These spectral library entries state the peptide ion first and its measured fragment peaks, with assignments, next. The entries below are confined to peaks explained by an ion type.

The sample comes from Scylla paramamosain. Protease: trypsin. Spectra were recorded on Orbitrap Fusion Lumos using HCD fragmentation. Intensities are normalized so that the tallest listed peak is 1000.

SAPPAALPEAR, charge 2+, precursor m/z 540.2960
131.082 (int. 51) "a(2)"
141.102 (int. 103) "int(AP-CO)"
158.092 (int. 28) "y(1)-NH3"
159.076 (int. 34) "b(2)"
167.118 (int. 22) "int(PP-CO)"
169.097 (int. 126) "int(AP)"
175.119 (int. 160) "y(1)"
195.113 (int. 34) "int(PP)"
227.103 (int. 21) "int(PE)"
229.130 (int. 18) "y(2)-NH3"
240.134 (int. 176) "int(PAA)"
246.156 (int. 205) "y(2)"
256.129 (int. 17) "b(3)"
266.150 (int. 42) "int(APP)"
298.140 (int. 17) "int(PEA)"
337.187 (int. 63) "int(APPA)"
353.218 (int. 65) "int(PAAL)"
412.735 (int. 315) "y(8) 2+"
450.270 (int. 63) "int(PPAAL)"
455.225 (int. 90) "y(4)-NH3"
461.261 (int. 324) "y(9) 2+"
472.251 (int. 367) "y(4)"
585.335 (int. 130) "y(5)"
656.372 (int. 361) "y(6)"
727.409 (int. 482) "y(7)"
807.435 (int. 27) "y(8)-NH3"
824.462 (int. 1000) "y(8)"
921.515 (int. 90) "y(9)"
Certainty: confident

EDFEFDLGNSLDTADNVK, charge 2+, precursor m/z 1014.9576
102.055 (int. 86) "a(1)"
120.081 (int. 1000) "immonium F"
129.102 (int. 130) "y(1)-H2O"
130.086 (int. 47) "y(1)-NH3"
147.113 (int. 94) "y(1)"
155.081 (int. 49) "int(TA-H2O)"
173.092 (int. 53) "int(TA)"
173.128 (int. 44) "int(SL-CO)"
183.113 (int. 61) "int(SL-H2O)"
201.123 (int. 109) "int(SL)"
202.082 (int. 55) "int(NS)"
217.082 (int. 151) "a(2)"
227.066 (int. 207) "b(2)-H2O"
229.118 (int. 67) "int(DL)"
230.077 (int. 87) "int(DN)"
235.108 (int. 159) "int(DF-CO)"
245.077 (int. 412) "b(2)"
246.181 (int. 53) "y(2)"
249.123 (int. 190) "int(FE-CO)"
259.107 (int. 75) "int(FE-H2O)"
263.103 (int. 141) "int(DF)"
270.108 (int. 61) "int(DTA-H2O)"
277.118 (int. 293) "int(FE)"
288.119 (int. 51) "int(DTA)"
301.115 (int. 65) "int(ADN)"
316.150 (int. 46) "int(SLD)"
343.197 (int. 52) "y(3)-NH3"
360.224 (int. 108) "y(3)"
372.188 (int. 41) "int(LGNS)"
374.134 (int. 139) "b(3)-H2O"
392.145 (int. 151) "b(3)"
458.225 (int. 46) "y(4)-NH3"
475.250 (int. 101) "y(4)"
503.175 (int. 45) "b(4)-H2O"
546.288 (int. 66) "y(5)"
647.335 (int. 90) "y(6)"
762.360 (int. 71) "y(7)"
Certainty: confident

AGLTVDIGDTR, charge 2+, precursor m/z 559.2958
101.071 (int. 50) "a(2)"
129.066 (int. 42) "b(2)"
143.118 (int. 58) "int(GL-CO)"
158.092 (int. 53) "y(1)-NH3"
171.113 (int. 38) "int(GL)"
173.128 (int. 175) "int(TV-CO)"
175.119 (int. 165) "y(1)"
183.113 (int. 65) "int(TV-H2O)"
187.144 (int. 47) "int(LT-CO)"
197.128 (int. 103) "int(LT-H2O)"
201.123 (int. 122) "int(TV)"
215.139 (int. 78) "int(LT)"
242.150 (int. 91) "b(3)"
254.150 (int. 93) "int(GLT-H2O)"
259.140 (int. 74) "y(2)-NH3"
272.161 (int. 76) "int(GLT)"
276.167 (int. 1000) "y(2)"
316.150 (int. 73) "int(TVD)"
325.187 (int. 167) "b(4)-H2O"
343.197 (int. 76) "b(4)"
431.188 (int. 43) "y(4)-NH3"
448.215 (int. 119) "y(4)"
561.299 (int. 472) "y(5)"
659.299 (int. 37) "y(6)-NH3"
676.325 (int. 559) "y(6)"
775.393 (int. 323) "y(7)"
876.441 (int. 376) "y(8)"
Certainty: confident